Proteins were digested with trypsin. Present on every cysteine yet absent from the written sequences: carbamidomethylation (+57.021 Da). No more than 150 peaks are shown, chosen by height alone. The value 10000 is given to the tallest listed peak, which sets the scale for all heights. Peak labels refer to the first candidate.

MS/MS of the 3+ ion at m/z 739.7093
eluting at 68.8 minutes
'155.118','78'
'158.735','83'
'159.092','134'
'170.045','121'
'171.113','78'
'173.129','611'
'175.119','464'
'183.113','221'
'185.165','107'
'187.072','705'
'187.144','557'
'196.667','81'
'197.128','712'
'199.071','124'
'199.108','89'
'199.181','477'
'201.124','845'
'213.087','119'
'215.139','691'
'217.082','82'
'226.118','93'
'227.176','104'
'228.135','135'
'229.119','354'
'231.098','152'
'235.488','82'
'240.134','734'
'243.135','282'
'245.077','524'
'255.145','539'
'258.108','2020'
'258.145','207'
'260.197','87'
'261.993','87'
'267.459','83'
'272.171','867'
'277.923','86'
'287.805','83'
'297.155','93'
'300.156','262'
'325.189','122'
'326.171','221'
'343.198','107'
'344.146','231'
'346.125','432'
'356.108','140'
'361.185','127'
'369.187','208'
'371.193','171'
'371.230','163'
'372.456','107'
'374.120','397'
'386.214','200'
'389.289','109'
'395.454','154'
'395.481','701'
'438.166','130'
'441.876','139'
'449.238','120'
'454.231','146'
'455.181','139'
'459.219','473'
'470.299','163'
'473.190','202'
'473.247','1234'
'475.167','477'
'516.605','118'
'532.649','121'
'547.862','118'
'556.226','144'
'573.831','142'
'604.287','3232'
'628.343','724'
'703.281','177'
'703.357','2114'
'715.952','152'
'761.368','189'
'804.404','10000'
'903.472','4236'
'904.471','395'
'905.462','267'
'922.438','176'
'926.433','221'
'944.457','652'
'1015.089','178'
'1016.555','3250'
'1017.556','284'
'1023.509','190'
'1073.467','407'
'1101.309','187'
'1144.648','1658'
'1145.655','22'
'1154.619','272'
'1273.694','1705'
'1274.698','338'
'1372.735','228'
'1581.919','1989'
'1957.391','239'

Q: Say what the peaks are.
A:
mz,ion
173.129,int VT-CO
175.119,y1
183.113,int VT-H2O
187.072,int GE
187.144,int LT-CO
197.128,int LT-H2O
201.124,int VT
213.087,int TE-H2O
215.139,int LT
217.082,int ED-CO
229.119,int EV
231.098,int TE
240.134,int EK-H2O
243.135,int EL
245.077,int ED
255.145,y2-NH3
258.108,b3
258.145,int EK
272.171,y2
300.156,int GEL
343.198,a4
344.146,int DEV
346.125,int TED
356.108,int EDE-H2O
369.187,y3-NH3
371.193,b4
371.230,int EKL
374.120,int EDE
386.214,y3
454.231,b5-H2O
470.299,int VEKL
473.190,int EDEV
473.247,y4
475.167,int TEDE
604.287,y5
628.343,y11-H2O++
703.357,y6
804.404,y7
903.472,y8
904.471,y8 iso1
1016.555,y9
1017.556,y9 iso1
1073.467,b10
1144.648,y10
1145.655,y10 iso1
1273.694,y11
1274.698,y11 iso1

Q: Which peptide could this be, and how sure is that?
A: AGELTEDEVEKLVTVMSNPR (prob. 0.99)

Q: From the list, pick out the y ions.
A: y1, y2, y3, y4, y5, y6, y7, y8, y9, y10 and y11.